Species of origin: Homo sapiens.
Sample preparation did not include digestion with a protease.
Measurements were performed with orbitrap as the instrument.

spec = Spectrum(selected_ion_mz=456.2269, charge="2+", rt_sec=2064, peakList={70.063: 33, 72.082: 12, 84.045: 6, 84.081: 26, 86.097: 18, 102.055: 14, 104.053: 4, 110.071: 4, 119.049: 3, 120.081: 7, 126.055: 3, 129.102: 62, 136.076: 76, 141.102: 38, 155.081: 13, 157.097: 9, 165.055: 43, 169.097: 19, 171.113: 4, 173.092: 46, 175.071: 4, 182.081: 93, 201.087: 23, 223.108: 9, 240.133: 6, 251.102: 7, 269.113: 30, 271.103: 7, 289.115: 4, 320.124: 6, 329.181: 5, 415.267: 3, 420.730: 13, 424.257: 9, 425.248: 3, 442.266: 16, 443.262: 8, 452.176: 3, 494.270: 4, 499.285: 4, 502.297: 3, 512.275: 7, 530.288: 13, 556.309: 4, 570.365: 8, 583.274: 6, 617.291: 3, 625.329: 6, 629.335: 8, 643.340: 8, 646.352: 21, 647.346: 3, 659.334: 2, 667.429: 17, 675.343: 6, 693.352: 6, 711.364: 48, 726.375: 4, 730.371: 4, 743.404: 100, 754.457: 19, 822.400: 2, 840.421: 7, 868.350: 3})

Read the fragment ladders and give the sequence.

Since the precursor at m/z 456.2269 has charge 2+, its neutral mass is 910.439 Da.

y ions: C-terminus first, starting mass water plus a proton (19.018):
y1 182.081: +163.063 = Y
y2 269.113: +87.032 = S
y ion 583.274: +314.161 = maybe K + W; order not shown
y ion 711.364: +128.090 = K
Subtracting the last y ion from MH+: 200.08 = maybe A + E; order not shown

b series read N-terminus first; origin at a proton (1.007):
b2 201.087: +200.080 = maybe A + E, or C + P; order not shown
b3 329.181: +128.094 = K
b4 442.266: +113.085 = L/I
b5 499.285: +57.019 = G
b6 556.309: +57.024 = G
b7 643.340: +87.031 = S
b8 730.371: +87.031 = S
The last b ion falls 163.06 short of MH+ minus water, which corresponds to Y

These steps get as far as (200.080 Da)KLGGSSY, leaving the gaps open. Read L as L or I.

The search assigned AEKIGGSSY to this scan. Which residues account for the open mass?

- AE: calculated 200.080, observed 200.080
Calculated mass 910.440 Da; observed 910.439 Da.

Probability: 99%
What each peak is:
m/z 84.05: immonium E-18
m/z 84.08: immonium K-17
m/z 86.10: immonium L/I
m/z 102.06: immonium E
m/z 136.08: immonium Y
m/z 171.11: internal IG
m/z 173.09: a2
m/z 175.07: internal SS
m/z 182.08: y1
m/z 201.09: b2
m/z 251.10: y2-18
m/z 269.11: y2
m/z 289.12: internal GGSS
m/z 329.18: b3
m/z 424.26: b4-18
m/z 442.27: b4
m/z 452.18: y5-18
m/z 499.29: b5
m/z 556.31: b6
m/z 583.27: y6
m/z 625.33: b7-18
m/z 643.34: b7
m/z 693.35: y7-18
m/z 711.36: y7
m/z 730.37: b8
m/z 822.40: y8-18